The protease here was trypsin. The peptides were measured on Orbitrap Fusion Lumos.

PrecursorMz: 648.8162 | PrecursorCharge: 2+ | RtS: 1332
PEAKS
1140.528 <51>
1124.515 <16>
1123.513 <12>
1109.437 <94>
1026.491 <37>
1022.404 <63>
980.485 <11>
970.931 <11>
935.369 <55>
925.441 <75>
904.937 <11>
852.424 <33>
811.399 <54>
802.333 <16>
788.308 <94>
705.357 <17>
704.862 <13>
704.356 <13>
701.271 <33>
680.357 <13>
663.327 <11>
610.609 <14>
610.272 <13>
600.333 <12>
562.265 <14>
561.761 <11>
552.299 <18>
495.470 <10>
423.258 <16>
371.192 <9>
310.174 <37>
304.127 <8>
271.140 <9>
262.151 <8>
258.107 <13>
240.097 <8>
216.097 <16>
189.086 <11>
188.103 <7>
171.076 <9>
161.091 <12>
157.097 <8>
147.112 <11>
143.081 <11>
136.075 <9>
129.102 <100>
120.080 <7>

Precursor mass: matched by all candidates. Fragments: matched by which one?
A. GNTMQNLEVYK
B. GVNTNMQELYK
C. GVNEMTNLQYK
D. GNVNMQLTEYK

Answer: B
b and y ions with a match: 2 for A, 11 for B, 6 for C and 4 for D.

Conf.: 0.99
Marked peaks: 129.102 a2, 925.441 y7, 811.399 y6, 1140.528 y9, 310.174 y2, 1026.491 y8, 552.299 y4, 216.097 internal-NT, 423.258 y3, 1124.515 y9-NH3 isotope, 562.265 y9-H2O 2+ isotope, 258.107 internal-QE, 680.357 y5, 1123.513 y9-NH3, 561.761 y9-H2O 2+, 663.327 y5-NH3, 147.112 y1, 371.192 internal-QEL, 271.140 b3, 136.075 Imm-Y, 240.097 internal-QE-H2O, 157.097 b2, 188.103 internal-NT-CO